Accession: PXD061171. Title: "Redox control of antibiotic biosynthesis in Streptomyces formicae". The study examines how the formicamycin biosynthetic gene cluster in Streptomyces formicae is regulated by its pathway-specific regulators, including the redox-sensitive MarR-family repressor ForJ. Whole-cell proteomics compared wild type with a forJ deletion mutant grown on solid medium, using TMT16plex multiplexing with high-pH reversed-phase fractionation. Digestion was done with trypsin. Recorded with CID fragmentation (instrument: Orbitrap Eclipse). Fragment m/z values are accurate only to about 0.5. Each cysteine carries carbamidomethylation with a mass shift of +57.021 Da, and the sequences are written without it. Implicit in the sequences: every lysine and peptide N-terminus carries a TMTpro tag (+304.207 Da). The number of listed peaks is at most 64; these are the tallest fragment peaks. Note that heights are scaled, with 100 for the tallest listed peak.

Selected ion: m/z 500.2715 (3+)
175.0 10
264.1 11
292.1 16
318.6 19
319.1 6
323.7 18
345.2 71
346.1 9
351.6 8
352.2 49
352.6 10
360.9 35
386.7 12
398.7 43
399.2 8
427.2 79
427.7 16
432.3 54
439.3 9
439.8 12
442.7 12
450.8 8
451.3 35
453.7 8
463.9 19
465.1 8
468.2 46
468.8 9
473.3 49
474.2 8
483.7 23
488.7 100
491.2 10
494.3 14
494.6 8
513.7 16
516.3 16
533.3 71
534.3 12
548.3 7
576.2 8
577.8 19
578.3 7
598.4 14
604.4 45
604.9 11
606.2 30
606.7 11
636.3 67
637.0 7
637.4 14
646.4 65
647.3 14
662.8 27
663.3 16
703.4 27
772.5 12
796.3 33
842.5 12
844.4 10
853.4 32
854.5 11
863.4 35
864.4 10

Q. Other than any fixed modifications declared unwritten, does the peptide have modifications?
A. Modifications to report: none.

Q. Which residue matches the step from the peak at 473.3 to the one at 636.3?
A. The residue matching the gap of 163.0 is tyrosine (Y), residue mass 163.1.

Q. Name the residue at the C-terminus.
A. Arginine [R].

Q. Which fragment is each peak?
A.
175.0 → y1 +R
345.2 → y3 +GL
473.3 → y4 +Q
636.3 → y5 +Y
318.6 → y5^2+
796.3 → y6 +C
398.7 → y6^2+
853.4 → y7 +G
427.2 → y7^2+
483.7 → y8^2+ +I
548.3 → y9^2+ +E
533.3 → b2 +VE
646.4 → b3 +I
703.4 → b4 +G
863.4 → b5 +C
432.3 → b5^2+
513.7 → b6^2+ +Y
577.8 → b7^2+ +Q
606.2 → b8^2+ +G
662.8 → b9^2+ +L
494.3 → prec-18^3+
474.2 → y4 iso1
534.3 → b2 iso1
647.3 → b3 iso1
854.5 → y7 iso1
864.4 → b5 iso1

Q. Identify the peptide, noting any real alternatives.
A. VEIGCYQGLR
Assignment confidence: 0.99

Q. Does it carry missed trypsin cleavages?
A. Missed cleavages: none.

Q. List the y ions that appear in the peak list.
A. y1, y3, y4, y5, y6, y7, y8 and y9.

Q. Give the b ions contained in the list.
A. b2, b3, b4, b5, b6, b7, b8 and b9.